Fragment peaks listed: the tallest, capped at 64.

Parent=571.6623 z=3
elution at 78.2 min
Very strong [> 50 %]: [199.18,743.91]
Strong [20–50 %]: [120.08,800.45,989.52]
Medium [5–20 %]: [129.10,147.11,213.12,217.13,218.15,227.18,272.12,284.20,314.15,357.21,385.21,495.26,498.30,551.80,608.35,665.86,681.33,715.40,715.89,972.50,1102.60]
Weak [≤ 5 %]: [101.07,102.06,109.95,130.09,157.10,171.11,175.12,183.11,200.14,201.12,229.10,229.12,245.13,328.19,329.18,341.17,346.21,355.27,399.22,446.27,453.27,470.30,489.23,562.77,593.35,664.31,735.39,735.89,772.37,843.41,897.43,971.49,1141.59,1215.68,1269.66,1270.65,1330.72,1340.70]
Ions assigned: 147.11 y1+, 218.15 y2+, 346.21 y3+, 989.52 y8+, 495.26 y8++, 1102.60 y9+, 551.80 y9++, 1215.68 y10+, 608.35 y10++, 1330.72 y11+, 665.86 y11++, 715.40 y12++, 743.91 y13++, 800.45 y14++, 227.18 b2+, 284.20 b3+, 498.30 b5+, 129.10 y1-H2O+, 130.09 y1-NH3+, 200.14 y2-H2O+, 201.12 y2-NH3+, 329.18 y3-NH3+, 229.12 y4-H2O++, 972.50 y8-NH3+, 735.39 y13-NH3++, 199.18 a2+, 470.30 a5+, 157.10 int(GV), 171.11 int(IG), 272.12 int(GVD), 385.21 int(IGVD), 772.37 int(PNRFEQ), 101.07 immonium Q, 102.06 immonium E, 120.08 immonium F, 715.89 y12++ isotope, 735.89 y13-NH3++ isotope
Top hit: IIGVDLLPNRFEQAK
Confidence in the match: high, 99%
Formula: C78H129N21O22; Monoisotopic mass: 1711.9621 Da; Backbone bonds with an ion: 10 of 14; Order not fixed by the main ion series: P8-E12

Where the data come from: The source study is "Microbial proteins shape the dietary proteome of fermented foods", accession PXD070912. Bead-beating lysis in 5% SDS, S-Trap digestion with trypsin, 1 µg peptides on 75 cm PepMap C18 nanoLC, 140 min gradient, Orbitrap Exploris 480 DDA top-15. Sample conditions: material: tempeh; extract: SDS lysate, S-Trap tryptic peptides. Proteolytic enzyme: trypsin. MS2 spectra: HCD, acquired on Orbitrap Exploris 480.